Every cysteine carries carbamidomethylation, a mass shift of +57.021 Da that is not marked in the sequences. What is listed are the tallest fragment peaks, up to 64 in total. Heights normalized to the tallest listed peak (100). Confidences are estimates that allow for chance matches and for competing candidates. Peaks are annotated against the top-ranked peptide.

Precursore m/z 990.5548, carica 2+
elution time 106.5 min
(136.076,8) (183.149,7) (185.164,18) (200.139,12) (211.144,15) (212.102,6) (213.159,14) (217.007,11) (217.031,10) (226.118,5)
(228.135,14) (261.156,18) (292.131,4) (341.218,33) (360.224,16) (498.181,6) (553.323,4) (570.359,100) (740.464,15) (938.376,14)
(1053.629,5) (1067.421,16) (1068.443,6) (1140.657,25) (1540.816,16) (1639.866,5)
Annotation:
mz,ion
261.156,y2 +NK
360.224,y3 +V
570.359,y5 +PI
740.464,y7 +GI
1053.629,y10 +AEL
1140.657,y11 +S
1540.816,y15
213.159,b2 +LV
341.218,b3 +Q
185.164,a2
183.149,int. IP-28
200.139,int. VQ-28
211.144,int. IP
228.135,int. VQ
Rank 1: LVQVGDDISAELGIPIVNK [near certain]
Mods: none
Elemental formula: C88H150N22O29
Calculated monoisotopic mass: 1979.0939 Da
Matched intensity: 76%
Cleavages seen: 9 of 18
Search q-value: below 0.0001
Organism: Streptococcus mutans
Order not fixed by the main ion series: L1-V2, G5-I8, A10-L12, G13-I14, P15-I16, N18-K19

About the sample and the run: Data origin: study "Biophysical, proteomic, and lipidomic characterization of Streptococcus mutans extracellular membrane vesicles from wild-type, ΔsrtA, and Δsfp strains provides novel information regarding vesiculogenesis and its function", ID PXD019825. Taxonomy: Streptococcus mutans serotype C. Recorded for this sample: material: cytoplasmic membrane; medium: Terleckyj defined medium; genotype: srtA deletion. For digestion, trypsin was used. Instrument used: Q Exactive HF.